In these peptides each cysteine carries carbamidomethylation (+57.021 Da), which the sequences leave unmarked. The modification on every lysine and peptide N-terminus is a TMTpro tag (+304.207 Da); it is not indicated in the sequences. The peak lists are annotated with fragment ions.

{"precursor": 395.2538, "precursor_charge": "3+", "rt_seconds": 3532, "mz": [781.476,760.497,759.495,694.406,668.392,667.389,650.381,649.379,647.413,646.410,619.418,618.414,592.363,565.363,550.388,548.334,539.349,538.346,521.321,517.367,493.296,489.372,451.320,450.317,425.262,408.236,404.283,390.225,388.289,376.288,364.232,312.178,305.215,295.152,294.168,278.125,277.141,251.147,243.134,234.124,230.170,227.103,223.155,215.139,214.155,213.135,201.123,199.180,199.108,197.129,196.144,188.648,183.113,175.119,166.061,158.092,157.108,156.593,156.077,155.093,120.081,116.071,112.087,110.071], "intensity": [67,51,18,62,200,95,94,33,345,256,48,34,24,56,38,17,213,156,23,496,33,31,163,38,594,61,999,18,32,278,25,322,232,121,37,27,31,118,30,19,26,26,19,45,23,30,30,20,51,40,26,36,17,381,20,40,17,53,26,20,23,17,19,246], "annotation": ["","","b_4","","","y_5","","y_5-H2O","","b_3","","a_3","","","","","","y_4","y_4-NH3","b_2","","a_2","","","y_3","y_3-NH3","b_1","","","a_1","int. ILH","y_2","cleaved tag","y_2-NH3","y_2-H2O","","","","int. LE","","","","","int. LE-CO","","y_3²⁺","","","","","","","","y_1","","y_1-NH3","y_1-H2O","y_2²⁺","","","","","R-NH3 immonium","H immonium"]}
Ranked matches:
  VLEILHR (99%)
PTMs: only the fixed ones
Formula: C48[13C]7H95N13[15N]2O13
Theoretical neutral mass: 1182.7409 Da

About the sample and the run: Taxonomy: Rattus norvegicus. Sample details: material: hippocampus; time: young adult (8 weeks old at start); tmt mix: ethanol gavage and water gavage rats; fraction: 13. Proteins were proteolysed with trypsin. The mass spectrometer used for acquisition was Q Exactive HF.